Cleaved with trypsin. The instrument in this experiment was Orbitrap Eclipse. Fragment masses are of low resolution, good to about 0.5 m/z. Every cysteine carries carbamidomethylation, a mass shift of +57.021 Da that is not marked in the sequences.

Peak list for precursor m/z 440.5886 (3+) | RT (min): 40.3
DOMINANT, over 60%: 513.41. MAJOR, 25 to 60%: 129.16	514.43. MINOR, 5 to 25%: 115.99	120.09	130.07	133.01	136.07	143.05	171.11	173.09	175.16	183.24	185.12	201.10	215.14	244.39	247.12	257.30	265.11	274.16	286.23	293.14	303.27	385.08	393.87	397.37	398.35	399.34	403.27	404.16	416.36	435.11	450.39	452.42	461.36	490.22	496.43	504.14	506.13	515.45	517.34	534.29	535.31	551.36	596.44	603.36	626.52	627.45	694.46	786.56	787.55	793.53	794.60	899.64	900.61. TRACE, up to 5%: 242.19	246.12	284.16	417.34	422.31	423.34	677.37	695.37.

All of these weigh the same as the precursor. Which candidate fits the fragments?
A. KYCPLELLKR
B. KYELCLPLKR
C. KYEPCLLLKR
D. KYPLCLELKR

B, which is KYELCLPLKR.

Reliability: 0.99
Fragment ions:
  513.41 y4
  514.43 y4 isotope
  175.16 y1
  786.56 y6
  136.07 immonium Y
  626.52 y5
  534.29 b4
  416.36 y3
  694.46 b5
  899.64 y7
  303.27 y2
  399.34 y3-NH3
  496.43 y4-NH3
  596.44 y9(2+)
  450.39 y7(2+)
  393.87 y6(2+)
  274.16 b2-H2O
  627.45 y5 isotope
  517.34 b4-NH3
  900.61 y7 isotope
  787.55 y6 isotope
  535.31 b4 isotope
  403.27 b3-H2O
  286.23 y2-NH3
  677.37 b5-NH3
  417.34 y3 isotope
  695.37 b5 isotope